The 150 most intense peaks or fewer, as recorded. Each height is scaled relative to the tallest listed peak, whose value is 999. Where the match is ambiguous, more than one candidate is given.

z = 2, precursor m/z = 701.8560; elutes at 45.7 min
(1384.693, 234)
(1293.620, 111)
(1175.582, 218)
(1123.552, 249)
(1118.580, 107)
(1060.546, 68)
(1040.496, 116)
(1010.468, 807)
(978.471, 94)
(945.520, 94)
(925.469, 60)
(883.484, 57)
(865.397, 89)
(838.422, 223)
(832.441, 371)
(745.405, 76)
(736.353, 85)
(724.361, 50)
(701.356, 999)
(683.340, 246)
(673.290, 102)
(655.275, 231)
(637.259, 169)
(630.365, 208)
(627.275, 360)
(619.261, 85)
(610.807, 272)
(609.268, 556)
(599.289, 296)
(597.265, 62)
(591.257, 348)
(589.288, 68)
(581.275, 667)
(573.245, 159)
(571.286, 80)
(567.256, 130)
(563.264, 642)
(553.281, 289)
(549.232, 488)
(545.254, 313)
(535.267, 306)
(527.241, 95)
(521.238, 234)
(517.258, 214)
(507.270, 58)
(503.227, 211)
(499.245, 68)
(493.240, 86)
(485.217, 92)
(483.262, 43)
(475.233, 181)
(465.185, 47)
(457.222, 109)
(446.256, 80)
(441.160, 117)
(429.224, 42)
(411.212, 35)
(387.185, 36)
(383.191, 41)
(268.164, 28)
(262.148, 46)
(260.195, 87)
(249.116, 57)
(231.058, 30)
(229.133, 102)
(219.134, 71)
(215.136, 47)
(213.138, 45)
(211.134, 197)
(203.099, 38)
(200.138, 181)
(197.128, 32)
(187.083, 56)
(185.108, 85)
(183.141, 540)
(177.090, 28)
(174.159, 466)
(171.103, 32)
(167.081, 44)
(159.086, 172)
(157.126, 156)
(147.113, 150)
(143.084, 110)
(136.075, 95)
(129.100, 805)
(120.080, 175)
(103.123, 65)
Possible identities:
- QVDDISDALGELK [good]
Modified residues: none
Molecular formula: C59H99N15O24
Theoretical neutral mass: 1401.6987 Da
Precursor error: -0.9 ppm
Precursor neutral mass: 1401.697 Da
Stretches of unproven order: Q1-V2, D7-L9, G10-E11
Peaks accounted for:
ion	m/z
y1-H2O	129.100
y8	832.441
y11	1175.582
a2	200.138
y1	147.113
b4-NH3	441.160
y9	945.520
y2	260.195
y4	446.256
y7	745.405
y10	1060.546
y4-NH3	429.224

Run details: Protein cleavage by trypsin.